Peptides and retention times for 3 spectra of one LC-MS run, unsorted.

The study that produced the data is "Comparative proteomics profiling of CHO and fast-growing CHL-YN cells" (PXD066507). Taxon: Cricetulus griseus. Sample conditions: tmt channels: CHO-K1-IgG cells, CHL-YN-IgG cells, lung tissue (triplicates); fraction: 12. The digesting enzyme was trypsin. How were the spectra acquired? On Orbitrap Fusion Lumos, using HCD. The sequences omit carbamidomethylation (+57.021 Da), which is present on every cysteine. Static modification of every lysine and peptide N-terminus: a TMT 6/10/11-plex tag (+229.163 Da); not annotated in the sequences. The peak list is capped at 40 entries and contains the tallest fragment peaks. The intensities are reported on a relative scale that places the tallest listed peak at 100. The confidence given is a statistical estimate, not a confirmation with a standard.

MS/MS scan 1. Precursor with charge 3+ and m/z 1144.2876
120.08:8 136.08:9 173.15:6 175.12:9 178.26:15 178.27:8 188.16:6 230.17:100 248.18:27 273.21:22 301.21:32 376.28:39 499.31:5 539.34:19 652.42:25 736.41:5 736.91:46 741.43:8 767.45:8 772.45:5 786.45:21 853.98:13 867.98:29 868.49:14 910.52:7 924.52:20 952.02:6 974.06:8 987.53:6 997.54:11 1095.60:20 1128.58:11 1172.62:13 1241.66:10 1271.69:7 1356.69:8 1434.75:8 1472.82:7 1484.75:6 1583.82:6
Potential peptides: {"APTIEQMKDVYIVQDLMETDLYK": 0.99}
Fragment annotation: 136.08 -> imm Y, 230.17 -> whole tag, 273.21 -> a1, 301.21 -> b1, 376.28 -> y1, 499.31 -> b3, 539.34 -> y2, 652.42 -> y3, 736.91 -> b9²⁺, 741.43 -> b5, 767.45 -> y4, 786.45 -> b10²⁺, 867.98 -> b11²⁺, 868.49 -> y5, 924.52 -> b12²⁺, 974.06 -> b13²⁺, 997.54 -> y6, 1095.60 -> b15²⁺, 1128.58 -> y7, 1241.66 -> y8, 1356.69 -> y9, 1472.82 -> b9, 1484.75 -> y10, 1583.82 -> y11
tR = 79.3 min

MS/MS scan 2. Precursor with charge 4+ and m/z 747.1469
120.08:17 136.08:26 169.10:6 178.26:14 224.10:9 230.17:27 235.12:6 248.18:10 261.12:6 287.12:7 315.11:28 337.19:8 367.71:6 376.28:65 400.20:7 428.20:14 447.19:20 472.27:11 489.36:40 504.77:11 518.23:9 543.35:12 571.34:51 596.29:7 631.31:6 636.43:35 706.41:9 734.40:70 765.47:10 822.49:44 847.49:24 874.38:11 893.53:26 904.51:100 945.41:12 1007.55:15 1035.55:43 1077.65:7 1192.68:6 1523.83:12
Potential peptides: {"GQGVYLGMPGCLPAYDALAGEFIK": 0.99}
Fragment annotation: 120.08 -> imm F, 136.08 -> imm Y, 169.10 -> PA internal, 230.17 -> whole tag, 315.11 -> PGC internal, 376.28 -> y1, 428.20 -> PGCL internal, 447.19 -> PAYD internal, 472.27 -> b3, 489.36 -> y2, 518.23 -> PAYDA internal, 543.35 -> a4, 571.34 -> b4, 596.29 -> PGCLPA internal, 631.31 -> PAYDAL internal, 636.43 -> y3, 706.41 -> a5, 734.40 -> b5, 765.47 -> y4, 822.49 -> y5, 847.49 -> b6, 893.53 -> y6, 904.51 -> b7, 1007.55 -> a8, 1035.55 -> b8, 1077.65 -> y8, 1192.68 -> y9, 1523.83 -> y12
tR = 79.2 min

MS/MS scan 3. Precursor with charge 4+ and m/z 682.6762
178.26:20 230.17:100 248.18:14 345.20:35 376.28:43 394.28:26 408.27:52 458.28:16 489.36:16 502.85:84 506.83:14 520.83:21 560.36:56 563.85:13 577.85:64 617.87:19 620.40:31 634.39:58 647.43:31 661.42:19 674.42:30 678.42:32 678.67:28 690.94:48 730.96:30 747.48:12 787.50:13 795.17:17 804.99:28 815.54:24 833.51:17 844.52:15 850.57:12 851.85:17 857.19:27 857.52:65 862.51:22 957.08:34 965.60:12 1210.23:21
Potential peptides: {"DLKPQNLLIDDKGTIK": 0.99}
Fragment annotation: 230.17 -> whole tag, 345.20 -> b1, 376.28 -> y1, 408.27 -> b3²⁺, 458.28 -> b2, 489.36 -> y2, 502.85 -> y5²⁺, 520.83 -> b5²⁺, 560.36 -> y6²⁺, 577.85 -> b6²⁺, 617.87 -> y7²⁺, 634.39 -> b7²⁺, 647.43 -> y4, 674.42 -> y8²⁺, 678.42 -> precursor-NH3⁴⁺, 678.67 -> precursor-NH3⁴⁺ M+1, 690.94 -> b8²⁺, 730.96 -> y9²⁺, 747.48 -> b9²⁺, 787.50 -> y10²⁺, 795.17 -> y15³⁺, 804.99 -> b10²⁺, 815.54 -> b3, 844.52 -> y11²⁺, 862.51 -> b11²⁺, 957.08 -> y13²⁺
tR = 58.5 min